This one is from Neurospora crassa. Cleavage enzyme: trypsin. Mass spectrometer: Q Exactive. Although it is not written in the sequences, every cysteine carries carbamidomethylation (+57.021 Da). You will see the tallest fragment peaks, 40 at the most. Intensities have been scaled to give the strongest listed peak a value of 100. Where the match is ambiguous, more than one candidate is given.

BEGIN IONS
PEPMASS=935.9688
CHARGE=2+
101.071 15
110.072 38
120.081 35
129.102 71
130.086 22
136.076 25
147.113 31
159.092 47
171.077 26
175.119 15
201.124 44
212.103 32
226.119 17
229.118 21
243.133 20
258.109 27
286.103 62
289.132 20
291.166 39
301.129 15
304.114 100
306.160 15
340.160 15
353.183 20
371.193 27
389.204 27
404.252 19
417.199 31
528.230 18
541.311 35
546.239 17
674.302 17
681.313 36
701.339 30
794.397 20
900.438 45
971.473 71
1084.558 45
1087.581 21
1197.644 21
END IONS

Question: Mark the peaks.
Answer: 147.113 y1+, 291.166 y3+, 404.252 y4+, 541.311 y5+, 701.339 y6+, 900.438 y8+, 971.473 y9+, 1084.558 y10+, 1197.644 y11+, 304.114 b3+, 417.199 b4+, 546.239 b5+, 674.302 b6+, 129.102 y1-H2O+, 130.086 y1-NH3+, 171.077 b2-H2O+, 286.103 b3-H2O+, 528.230 b5-H2O+, 389.204 a4+, 201.124 DI-CO internal, 229.118 DI internal, 243.133 IE internal, 258.109 EQ internal, 353.183 IEQ-H2O internal, 371.193 IEQ internal, 101.071 Imm-Q, 110.072 Imm-H

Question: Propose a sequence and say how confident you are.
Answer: STDIEQLLAAQCHIGSK
Estimated confidence: very high, 99%

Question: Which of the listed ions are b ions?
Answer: b3, b4, b5 and b6.

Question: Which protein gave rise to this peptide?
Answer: Small ribosomal subunit protein uS11 (rps-0, Q01291), residues 14 to 30.